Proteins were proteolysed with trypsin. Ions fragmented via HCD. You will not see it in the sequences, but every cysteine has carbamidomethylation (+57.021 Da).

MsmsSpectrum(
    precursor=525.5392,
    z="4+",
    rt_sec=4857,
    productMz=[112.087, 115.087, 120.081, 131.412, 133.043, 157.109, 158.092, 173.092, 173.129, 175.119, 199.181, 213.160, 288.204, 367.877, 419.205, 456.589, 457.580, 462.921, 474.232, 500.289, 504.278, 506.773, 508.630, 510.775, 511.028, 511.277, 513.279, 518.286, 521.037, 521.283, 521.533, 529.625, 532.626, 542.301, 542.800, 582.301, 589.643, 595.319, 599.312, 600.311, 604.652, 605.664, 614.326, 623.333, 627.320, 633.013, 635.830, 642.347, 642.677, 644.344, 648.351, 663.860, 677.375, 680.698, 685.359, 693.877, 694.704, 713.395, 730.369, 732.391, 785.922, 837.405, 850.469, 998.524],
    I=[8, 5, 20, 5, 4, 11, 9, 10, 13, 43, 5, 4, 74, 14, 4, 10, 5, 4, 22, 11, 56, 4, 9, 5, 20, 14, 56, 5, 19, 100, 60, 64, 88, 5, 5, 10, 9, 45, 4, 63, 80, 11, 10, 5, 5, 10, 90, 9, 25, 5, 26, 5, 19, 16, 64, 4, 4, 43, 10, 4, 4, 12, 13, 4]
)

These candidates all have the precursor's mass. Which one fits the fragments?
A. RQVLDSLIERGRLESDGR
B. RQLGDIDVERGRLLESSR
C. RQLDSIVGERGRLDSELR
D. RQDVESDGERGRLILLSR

C.

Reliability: confident
Ion assignments:
- prec-17(4+), 521.283
- y11-17(2+), 635.830
- b14(3+), 532.626
- b16(3+), 604.652
- y2, 288.204
- y14(3+), 529.625
- y12-17(2+), 685.359
- b5, 600.311
- prec-17(4+) 13C, 521.533
- y4, 504.278
- b4, 513.279
- y1, 175.119
- b6, 713.395
- y17(3+), 648.351
- prec-18(4+), 521.037
- y9(3+), 367.877
- y1-18, 157.109
- y16(3+), 605.664
- b5-18, 582.301
- b12(3+), 456.589
- b17(3+), 642.347
- y1-17, 158.092
- imm(R-17), 112.087
- y9-17(2+), 542.800
- y9-18(2+), 542.301
- y11(2+), 644.344
- y6, 732.391
- internal-IV, 213.160
- y12(2+), 693.877
- b9, 998.524
- y12(3+), 462.921